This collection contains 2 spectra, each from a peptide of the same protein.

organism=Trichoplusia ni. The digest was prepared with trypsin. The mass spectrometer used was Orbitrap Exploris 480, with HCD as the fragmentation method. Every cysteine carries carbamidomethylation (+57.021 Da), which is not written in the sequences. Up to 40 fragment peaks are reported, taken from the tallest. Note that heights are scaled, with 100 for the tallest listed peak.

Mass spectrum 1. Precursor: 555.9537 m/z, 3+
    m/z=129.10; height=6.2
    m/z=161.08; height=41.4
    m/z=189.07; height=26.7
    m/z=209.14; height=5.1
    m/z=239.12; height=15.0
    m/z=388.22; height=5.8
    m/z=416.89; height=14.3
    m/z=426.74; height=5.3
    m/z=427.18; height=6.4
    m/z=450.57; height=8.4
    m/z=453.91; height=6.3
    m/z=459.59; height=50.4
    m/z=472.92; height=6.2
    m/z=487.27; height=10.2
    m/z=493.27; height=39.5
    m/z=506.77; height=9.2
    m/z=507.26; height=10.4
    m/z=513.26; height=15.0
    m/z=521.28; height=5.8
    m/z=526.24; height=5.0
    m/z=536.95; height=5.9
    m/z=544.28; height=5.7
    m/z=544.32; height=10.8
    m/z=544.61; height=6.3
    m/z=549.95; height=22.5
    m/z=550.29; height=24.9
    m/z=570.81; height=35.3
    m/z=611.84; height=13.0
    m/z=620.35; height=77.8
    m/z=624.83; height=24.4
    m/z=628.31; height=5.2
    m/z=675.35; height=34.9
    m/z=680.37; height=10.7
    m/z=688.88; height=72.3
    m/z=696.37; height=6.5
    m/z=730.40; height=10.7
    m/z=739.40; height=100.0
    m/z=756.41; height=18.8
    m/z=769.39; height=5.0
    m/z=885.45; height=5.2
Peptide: GMTHVVREPDRPGSK 99%
Annotated peaks: 388.22 y4 | 544.32 y5 +R | 756.41 y7 +PD | 885.45 y8 +E | 521.28 y9++ +R | 570.81 y10++ +V | 620.35 y11++ +V | 688.88 y12++ +H | 459.59 y12+++ | 739.40 y13++ +T | 493.27 y13+++ | 536.95 y14+++ +M | 189.07 b2 +GM | 427.18 b4 +TH | 526.24 b5 +V | 129.10 y1-H2O | 611.84 y11-NH3++ | 680.37 y12-NH3++ | 730.40 y13-H2O++ | 161.08 a2 | 549.95 p-H2O+++ | 550.29 p-NH3+++ | 239.12 TH internal

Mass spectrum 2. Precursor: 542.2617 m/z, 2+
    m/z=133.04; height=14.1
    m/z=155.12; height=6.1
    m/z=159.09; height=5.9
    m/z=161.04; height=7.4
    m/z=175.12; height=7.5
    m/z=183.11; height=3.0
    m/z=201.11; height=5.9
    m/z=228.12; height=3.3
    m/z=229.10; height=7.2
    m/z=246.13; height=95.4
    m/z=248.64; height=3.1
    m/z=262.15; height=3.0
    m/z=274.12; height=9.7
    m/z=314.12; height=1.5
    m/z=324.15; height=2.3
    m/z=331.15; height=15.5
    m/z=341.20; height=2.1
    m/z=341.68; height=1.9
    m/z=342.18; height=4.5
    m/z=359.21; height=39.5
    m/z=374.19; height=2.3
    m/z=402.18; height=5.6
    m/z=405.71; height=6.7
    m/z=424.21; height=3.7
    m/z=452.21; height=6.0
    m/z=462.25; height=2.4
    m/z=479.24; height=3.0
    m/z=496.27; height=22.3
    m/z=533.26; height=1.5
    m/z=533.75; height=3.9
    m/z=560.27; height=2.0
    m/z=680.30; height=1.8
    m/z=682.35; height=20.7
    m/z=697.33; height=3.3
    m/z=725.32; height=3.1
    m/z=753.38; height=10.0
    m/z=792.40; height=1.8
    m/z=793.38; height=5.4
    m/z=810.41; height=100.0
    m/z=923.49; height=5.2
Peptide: CIGAWHPSR 99%
Annotated peaks: 175.12 y1 +R | 262.15 y2 +S | 359.21 y3 +P | 496.27 y4 +H | 248.64 y4++ | 682.35 y5 +W | 341.68 y5++ | 753.38 y6 +A | 810.41 y7 +G | 405.71 y7++ | 923.49 y8 +I | 462.25 y8++ | 274.12 b2 +CI | 331.15 b3 +G | 402.18 b4 +A | 725.32 b6 +WH | 341.20 y3-H2O | 342.18 y3-NH3 | 479.24 y4-NH3 | 792.40 y7-H2O | 793.38 y7-NH3 | 133.04 a1 | 246.13 a2 | 374.19 a4 | 697.33 a6 | 533.26 p-H2O++ | 533.75 p-NH3++ | 324.15 WH internal | 452.21 GAWH internal | 159.09 imm(W)

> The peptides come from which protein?
60S ribosomal protein L3 (LOC113506956, A0A7E5WYP5).

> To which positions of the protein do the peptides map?
GMTHVVREPDRPGSK (52-66), CIGAWHPSR (253-261).

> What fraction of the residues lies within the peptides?
Sequence coverage: 24/414 residues, 6%.